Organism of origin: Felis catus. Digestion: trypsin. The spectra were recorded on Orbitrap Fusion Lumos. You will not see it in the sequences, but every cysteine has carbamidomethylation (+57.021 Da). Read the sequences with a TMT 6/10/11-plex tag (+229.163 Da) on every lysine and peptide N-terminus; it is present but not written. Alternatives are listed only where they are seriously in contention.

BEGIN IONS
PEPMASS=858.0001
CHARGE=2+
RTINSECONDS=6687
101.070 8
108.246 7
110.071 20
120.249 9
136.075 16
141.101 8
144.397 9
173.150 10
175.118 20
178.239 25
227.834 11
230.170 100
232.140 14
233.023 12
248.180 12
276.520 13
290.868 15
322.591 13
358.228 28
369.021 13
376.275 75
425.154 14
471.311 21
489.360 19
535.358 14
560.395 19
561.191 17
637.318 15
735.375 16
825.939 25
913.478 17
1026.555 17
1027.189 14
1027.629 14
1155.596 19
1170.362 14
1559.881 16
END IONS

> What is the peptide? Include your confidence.
QLGCGPALEALK, 99%

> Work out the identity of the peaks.
y1 (376.275); y2 (489.360); y3 (560.395); y8 (1027.629); b1 (358.228); b2 (471.311); b7 (913.478); b8 (1026.555); b9 (1155.596); immonium Q (101.070); tag ion (230.170)